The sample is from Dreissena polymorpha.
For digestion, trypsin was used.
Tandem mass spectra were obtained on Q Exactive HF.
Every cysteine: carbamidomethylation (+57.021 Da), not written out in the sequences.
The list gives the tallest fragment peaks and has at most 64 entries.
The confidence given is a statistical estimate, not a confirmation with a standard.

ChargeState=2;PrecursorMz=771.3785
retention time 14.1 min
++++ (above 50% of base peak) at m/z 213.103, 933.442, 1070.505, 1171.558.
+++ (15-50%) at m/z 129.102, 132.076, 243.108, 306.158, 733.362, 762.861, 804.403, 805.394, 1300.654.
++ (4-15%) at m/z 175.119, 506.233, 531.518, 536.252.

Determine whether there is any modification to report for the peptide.
No modifications to list.

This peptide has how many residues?
13 residues long.

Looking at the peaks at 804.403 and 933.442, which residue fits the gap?
The two peaks differ by 129.039; this matches glutamate (E), residue mass 129.043.

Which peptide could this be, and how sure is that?
NQKTHEAQVAEMR
Est. probability: 99%
Other possibilities: none

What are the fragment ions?
y1: 175.119
y2: 306.158
y4: 506.233
y6: 733.362
y7: 804.403
y8: 933.442
y9: 1070.505
y10: 1171.558
b2: 243.108
p-NH3^2: 762.861

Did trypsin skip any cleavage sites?
1; cleavage was missed after K3.